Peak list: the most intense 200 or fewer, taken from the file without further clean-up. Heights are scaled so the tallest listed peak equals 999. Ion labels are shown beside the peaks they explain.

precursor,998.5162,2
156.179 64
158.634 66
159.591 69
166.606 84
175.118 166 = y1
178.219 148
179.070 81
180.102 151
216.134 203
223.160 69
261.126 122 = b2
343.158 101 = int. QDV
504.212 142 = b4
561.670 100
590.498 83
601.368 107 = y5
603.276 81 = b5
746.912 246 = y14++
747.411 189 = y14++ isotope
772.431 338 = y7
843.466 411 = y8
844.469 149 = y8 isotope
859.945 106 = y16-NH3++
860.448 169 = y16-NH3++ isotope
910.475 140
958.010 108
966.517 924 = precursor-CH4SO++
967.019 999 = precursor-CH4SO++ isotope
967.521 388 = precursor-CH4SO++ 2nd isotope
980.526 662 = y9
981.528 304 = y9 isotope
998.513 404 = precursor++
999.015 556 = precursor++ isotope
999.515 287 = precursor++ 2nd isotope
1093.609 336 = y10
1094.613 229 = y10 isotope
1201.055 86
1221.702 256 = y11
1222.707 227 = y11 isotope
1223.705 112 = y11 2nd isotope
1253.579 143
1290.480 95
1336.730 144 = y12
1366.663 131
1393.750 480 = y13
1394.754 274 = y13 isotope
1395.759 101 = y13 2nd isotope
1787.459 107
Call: LM[+15.9949]QDVGDKLHAGNIELAR (confidence 99%)
Modifications: oxidation on M2
Monoisotopic mass: 1995.0208 Da
Precursor mass error: -1.5 ppm
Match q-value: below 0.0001
From protein: MotA/TolQ/ExbB proton channel (Fjoh_0460, A5FMS7)
Protein positions: 73-90
Species: Flavobacterium johnsoniae
Neutral mass: 1995.018 Da

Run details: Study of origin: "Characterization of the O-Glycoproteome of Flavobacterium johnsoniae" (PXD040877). Sampled organism(s): Flavobacterium johnsoniae UW101. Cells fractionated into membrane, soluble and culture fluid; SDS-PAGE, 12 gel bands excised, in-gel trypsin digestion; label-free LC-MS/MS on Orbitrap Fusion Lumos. Sample details: strain: UW101; extract: SDS-PAGE gel bands, trypsin digest. Enzymatic digestion was performed using trypsin. MS instrument: Orbitrap Fusion Lumos.